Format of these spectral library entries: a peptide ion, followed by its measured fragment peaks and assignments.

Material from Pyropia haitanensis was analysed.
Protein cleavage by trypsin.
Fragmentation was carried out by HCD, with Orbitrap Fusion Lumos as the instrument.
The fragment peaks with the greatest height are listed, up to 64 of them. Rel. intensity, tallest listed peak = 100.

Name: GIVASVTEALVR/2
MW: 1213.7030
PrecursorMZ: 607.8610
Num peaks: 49
120.079 3
129.100 4
136.075 3
140.806 2
143.116 45 a2
147.112 3
159.112 3 int(SV-CO)
170.772 2
171.111 33 b2
175.117 15 y1
178.213 12
178.250 6
187.107 3 int(SV)
215.141 3
225.158 10
240.134 4 int(VAS-H2O)
258.147 4 int(VAS)
270.129 3
270.180 34 b3
274.185 5 y2
294.176 4
329.182 3
335.698 3 y6-H2O 2+
339.203 7
341.218 6 b4
383.217 2
387.270 4 y3
400.264 3
410.240 5 b5-H2O
428.252 3 b5
428.750 5 y8-H2O 2+
438.266 3
458.309 15 y4
464.262 4 y9-H2O 2+
470.218 3
504.325 5
514.281 4
587.353 14 y5
588.371 2
601.326 3
688.401 68 y6
745.477 4
787.471 36 y7
856.481 4 y8-H2O
874.503 94 y8
927.525 9 y9-H2O
945.542 100 y9
973.617 4
1044.609 30 y10
Estimated confidence: 0.99

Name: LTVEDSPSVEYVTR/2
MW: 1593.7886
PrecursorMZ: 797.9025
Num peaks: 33
173.130 12 int(TV-CO)
175.119 13 y1
178.229 49
187.144 15 a2
197.128 15 b2-H2O
201.123 14 int(TV)
215.139 20 b2
229.119 8 int(VE)
230.116 12
296.198 20 b3-H2O
301.151 7
314.102 8
332.111 7 int(EDS)
375.232 9 y3
398.206 11
399.199 12
411.194 7
429.197 9
469.247 8
470.238 7
499.231 9
538.293 9 y4
570.287 8
667.350 15 y5
673.337 8
766.399 9 y6
853.440 16 y7
950.497 100 y8
1037.526 66 y9
1152.551 69 y10
1263.624 11
1281.600 66 y11
1380.659 31 y12
Estimated confidence: 0.99

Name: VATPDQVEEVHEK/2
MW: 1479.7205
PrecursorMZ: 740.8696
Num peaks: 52
143.117 21 a2
167.083 17
171.113 73 b2
173.093 15 int(AT)
173.127 9
178.214 18
185.092 9 int(PD-CO)
213.089 21 int(PD)
215.086 13
219.078 13
233.096 21
243.080 26
245.078 34
247.069 9
261.090 23
272.161 21 b3
276.156 9 y2
296.124 13
300.418 11
341.148 29 int(PDQ)
372.123 21
376.118 16
413.215 41 y3
443.264 42
487.152 34
490.735 12 y8-NH3 2+
505.165 25
512.292 22 y4
545.270 14
560.199 20
575.283 45
597.263 12
605.295 94 y10 2+
641.325 24 y5
645.207 11
646.811 20 y11-H2O 2+
655.823 20 y11 2+
656.332 12
682.363 10
698.318 15
722.384 12
723.336 15
752.346 13 y6-H2O
770.368 49 y6
869.436 46 y7
980.456 14 y8-NH3
997.501 39 y8
1063.466 12
1064.460 15
1112.527 56 y9
1170.320 11
1209.583 100 y10
Estimated confidence: 0.99